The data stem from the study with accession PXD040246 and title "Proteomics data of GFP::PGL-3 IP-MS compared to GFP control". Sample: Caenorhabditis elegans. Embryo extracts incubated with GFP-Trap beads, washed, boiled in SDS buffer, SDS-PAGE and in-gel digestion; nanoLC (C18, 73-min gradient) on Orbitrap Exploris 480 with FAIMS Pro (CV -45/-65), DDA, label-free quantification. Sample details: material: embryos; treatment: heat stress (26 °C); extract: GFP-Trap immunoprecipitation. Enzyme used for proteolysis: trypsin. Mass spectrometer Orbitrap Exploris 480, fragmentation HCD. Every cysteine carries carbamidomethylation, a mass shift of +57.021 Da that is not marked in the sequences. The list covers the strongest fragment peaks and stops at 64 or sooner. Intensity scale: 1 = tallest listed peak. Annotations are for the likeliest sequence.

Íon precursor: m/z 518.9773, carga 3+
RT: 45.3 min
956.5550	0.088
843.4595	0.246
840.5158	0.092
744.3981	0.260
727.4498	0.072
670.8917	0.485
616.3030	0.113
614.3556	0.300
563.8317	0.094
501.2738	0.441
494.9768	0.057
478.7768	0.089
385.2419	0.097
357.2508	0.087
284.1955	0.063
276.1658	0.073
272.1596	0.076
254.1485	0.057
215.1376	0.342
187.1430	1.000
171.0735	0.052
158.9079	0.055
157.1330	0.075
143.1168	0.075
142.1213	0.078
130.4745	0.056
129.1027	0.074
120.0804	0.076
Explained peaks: [(501.2738, "y4"), (616.3030, "y5 +D"), (744.3981, "y6 +K"), (843.4595, "y7 +V"), (956.5550, "y8 +L"), (478.7768, "y8^2"), (563.8317, "y10^2 +GL"), (614.3556, "y11^2 +T"), (670.8917, "y12^2 +L"), (727.4498, "y13^2 +L"), (215.1376, "b2 +TL"), (187.1430, "a2"), (254.1485, "int LTG-H2O"), (272.1596, "int LTG"), (284.1955, "int GLL"), (385.2419, "int LLTG")]
Matches:
- TLLTGLLVKDPTQR: 0.99
PTMs: none
Bond coverage: 9 of 13
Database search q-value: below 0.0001
From protein: Serine/threonine-protein kinase akt-1 (akt-1, Q17941)
Species: Caenorhabditis elegans